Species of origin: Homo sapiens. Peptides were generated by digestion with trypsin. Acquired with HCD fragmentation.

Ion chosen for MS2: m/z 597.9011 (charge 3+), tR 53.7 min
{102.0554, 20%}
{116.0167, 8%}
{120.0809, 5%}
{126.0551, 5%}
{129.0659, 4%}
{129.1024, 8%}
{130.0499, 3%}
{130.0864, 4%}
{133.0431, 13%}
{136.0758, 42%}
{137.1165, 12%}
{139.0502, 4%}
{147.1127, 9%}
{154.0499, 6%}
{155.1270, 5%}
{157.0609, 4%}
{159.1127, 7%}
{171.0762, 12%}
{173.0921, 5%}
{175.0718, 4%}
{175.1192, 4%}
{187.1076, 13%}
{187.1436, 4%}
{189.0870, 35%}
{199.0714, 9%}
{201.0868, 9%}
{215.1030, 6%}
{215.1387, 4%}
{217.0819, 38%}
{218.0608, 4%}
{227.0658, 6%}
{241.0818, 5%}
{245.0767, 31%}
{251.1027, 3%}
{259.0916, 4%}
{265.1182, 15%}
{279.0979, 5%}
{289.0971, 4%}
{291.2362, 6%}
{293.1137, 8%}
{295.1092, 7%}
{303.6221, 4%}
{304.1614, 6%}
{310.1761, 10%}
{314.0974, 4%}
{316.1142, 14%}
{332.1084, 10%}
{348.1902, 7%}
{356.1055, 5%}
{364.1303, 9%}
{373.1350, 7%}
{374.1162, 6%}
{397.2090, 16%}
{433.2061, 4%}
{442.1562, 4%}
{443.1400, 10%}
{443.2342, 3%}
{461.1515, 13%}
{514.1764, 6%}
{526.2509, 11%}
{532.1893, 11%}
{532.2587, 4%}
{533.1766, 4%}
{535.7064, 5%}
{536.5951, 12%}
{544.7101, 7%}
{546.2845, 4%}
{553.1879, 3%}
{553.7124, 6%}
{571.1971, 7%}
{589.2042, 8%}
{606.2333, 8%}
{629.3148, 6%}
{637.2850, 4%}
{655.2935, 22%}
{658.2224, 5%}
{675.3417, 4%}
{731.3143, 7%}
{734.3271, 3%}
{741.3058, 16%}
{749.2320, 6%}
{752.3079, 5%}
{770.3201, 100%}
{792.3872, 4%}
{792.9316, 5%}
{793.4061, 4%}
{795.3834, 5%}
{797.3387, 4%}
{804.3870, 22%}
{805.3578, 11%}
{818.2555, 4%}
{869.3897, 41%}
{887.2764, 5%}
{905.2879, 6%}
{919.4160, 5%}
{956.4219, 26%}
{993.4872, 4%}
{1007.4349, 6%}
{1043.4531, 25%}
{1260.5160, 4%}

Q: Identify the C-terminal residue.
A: K, lysine.

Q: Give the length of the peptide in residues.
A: 16 residues long.

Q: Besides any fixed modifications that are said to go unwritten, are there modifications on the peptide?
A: Yes, list carbamidomethylation on C7.

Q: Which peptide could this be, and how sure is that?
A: SEDEAGC(cam)SSVDEESYK
Est. probability: 99%

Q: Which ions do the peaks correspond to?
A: 102.0554 is immonium E; 129.0659 is AG internal; 129.1024 is y1-18; 130.0864 is y1-17; 133.0431 is immonium C(cam); 136.0758 is immonium Y; 147.1127 is y1; 157.0609 is SS-18 internal; 159.1127 is SV-28 internal; 173.0921 is EA-28 internal; 175.0718 is SS internal; 187.1076 is SV internal; 189.0870 is a2; 199.0714 is b2-18; 201.0868 is EA internal; 215.1030 is VD internal; 217.0819 is b2; 218.0608 is GC(cam) internal; 227.0658 is ED-18 internal; 241.0818 is EE-18 internal; 245.0767 is ED internal; 251.1027 is SY internal; 259.0916 is EE internal; 289.0971 is AGC(cam) internal; 310.1761 is y2; 314.0974 is b3-18; 316.1142 is DEA internal; 332.1084 is b3; 373.1350 is DEAG internal; 397.2090 is y3; 443.1400 is b4-18; 461.1515 is b4; 514.1764 is b5-18; 526.2509 is y4; 532.1893 is b5; 571.1971 is b6-18; 589.2042 is b6; 637.2850 is y5-18; 655.2935 is y5; 752.3079 is y6-18; 770.3201 is y6; 818.2555 is b8-18; 869.3897 is y7; 905.2879 is b9-18; 956.4219 is y8; 1043.4531 is y9; 1260.5160 is y11

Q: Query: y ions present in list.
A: y1, y2, y3, y4, y5, y6, y7, y8, y9 and y11.

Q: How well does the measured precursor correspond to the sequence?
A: The calculated value is m/z 597.9002, and the resulting error is +1.5 ppm.

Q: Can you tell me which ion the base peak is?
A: What appears at m/z 770.3201 is y6, namely the last 6 residues (DEESYK), charge 1+.

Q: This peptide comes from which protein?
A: Arginine/serine-rich coiled-coil protein 2 (RSRC2, Q7L4I2), residues 376 to 391.